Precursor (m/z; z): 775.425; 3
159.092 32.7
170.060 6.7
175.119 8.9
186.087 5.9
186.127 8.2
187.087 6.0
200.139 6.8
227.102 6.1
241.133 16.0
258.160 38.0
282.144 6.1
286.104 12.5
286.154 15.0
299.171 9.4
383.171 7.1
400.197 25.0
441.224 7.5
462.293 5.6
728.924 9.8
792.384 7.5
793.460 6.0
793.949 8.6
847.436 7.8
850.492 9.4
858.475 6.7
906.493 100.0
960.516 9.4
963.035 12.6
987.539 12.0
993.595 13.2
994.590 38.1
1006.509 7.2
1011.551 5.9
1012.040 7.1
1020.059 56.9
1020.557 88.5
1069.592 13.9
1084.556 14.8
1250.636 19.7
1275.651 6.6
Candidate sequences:
1) WVNLPEESLLRPAYVVPWR [90%]
Mods: none
Elemental formula: C111H166N28O27
Matched intensity: 64%
Bond coverage: 7 of 18
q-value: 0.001
Protein: Beta-1,4-glucuronyltransferase 1 (B4gat1, D3ZHA1)
Measured neutral mass: 2323.253 Da
Residues whose order the peaks leave open: P5-E7, S8-R11, P12-W18
Annotated peaks:
175.119 → y_1+
987.539 → y_8+
728.924 → y_12++
906.493 → y_15++
963.035 → y_16++
1020.059 → y_17++
1069.592 → y_18++
286.154 → b_2+
400.197 → b_3+
441.224 → y_3-NH3+
1011.551 → y_17-NH3++
383.171 → b_3-NH3+
258.160 → a_2+
227.102 → internal PE
159.092 → immonium W
1020.557 → y_17++ isotope

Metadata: The origin of the sample is Rattus norvegicus. Conditions of this sample: material: beta cell line (insulinoma cells); extract: anti-FLAG co-immunoprecipitate, on-bead tryptic digest. Proteolytic enzyme: trypsin. Peptides were fragmented with HCD and the spectra were recorded on Q Exactive.